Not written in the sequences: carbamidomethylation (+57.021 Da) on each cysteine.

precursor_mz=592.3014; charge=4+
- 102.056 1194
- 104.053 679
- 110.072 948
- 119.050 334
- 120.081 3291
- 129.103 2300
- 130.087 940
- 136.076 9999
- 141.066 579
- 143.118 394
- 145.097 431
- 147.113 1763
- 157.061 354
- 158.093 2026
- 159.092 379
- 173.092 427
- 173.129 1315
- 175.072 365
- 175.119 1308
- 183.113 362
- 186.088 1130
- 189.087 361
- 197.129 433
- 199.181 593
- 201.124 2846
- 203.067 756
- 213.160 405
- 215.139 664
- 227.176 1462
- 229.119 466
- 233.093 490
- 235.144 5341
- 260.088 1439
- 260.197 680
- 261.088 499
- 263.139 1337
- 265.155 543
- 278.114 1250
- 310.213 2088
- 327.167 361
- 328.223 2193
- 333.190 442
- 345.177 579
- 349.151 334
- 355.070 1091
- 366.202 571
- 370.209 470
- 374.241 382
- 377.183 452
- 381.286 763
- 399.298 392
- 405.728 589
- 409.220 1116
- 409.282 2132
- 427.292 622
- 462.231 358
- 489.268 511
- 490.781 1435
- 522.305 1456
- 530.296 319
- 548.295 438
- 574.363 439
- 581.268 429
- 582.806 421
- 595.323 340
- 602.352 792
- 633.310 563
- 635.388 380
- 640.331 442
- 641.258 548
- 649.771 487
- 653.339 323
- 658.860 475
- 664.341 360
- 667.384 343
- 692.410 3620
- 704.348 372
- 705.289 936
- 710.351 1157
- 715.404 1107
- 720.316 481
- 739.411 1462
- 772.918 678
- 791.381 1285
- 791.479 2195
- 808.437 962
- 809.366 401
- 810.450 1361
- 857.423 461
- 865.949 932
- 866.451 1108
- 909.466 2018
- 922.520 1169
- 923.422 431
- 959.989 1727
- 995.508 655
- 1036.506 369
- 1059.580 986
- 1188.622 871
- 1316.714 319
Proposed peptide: VYNATSDADLKEHMVGIIFSR
ID confidence: confident
Next best: nothing close
Mods: none
Theoretical neutral mass: 2365.1736 Da
Bonds covered: 18 of 20
Organism: Homo sapiens
Neutral mass: 2365.176 Da
Residues whose order the peaks leave open: V1-Y2, F19-S20
Identified fragments: 102.06 (E immonium) | 104.05 (M immonium) | 110.07 (H immonium) | 120.08 (F immonium) | 136.08 (Y immonium) | 145.10 (int(AT-CO)) | 158.09 (y1-NH3) | 173.09 (int(AT)) | 175.07 (int(SD-CO)) | 175.12 (y1) | 186.09 (int(NA)) | 189.09 (int(TS)) | 199.18 (int(II-CO)) | 201.12 (int(DL-CO)) | 203.07 (int(SD)) | 227.18 (int(II)) | 229.12 (int(DL)) | 235.14 (a2) | 263.14 (b2) | 278.11 (int(YN)) | 349.15 (int(YNA)) | 377.18 (b3) | 409.22 (y3) | 522.31 (y4) | 530.30 (y9 2+) | 635.39 (y5) | 640.33 (y17 3+) | 658.86 (y11 2+) | 692.41 (y6) | 715.40 (y12 2+) | 772.92 (y13 2+) | 791.48 (y7) | 808.44 (y14 2+) | 865.95 (y15 2+) | 866.45 (y15 2+ iso1) | 909.47 (y16 2+) | 922.52 (y8) | 959.99 (y17 2+) | 995.51 (y18 2+) | 1059.58 (y9) | 1188.62 (y10) | 1316.71 (y11)

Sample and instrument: Species sampled: Homo sapiens. Conditions of this sample: material: bladder tissue; method: LC-MS/MS, Q Exactive HF. Proteolytic enzyme: trypsin. How were the ions fragmented? By HCD.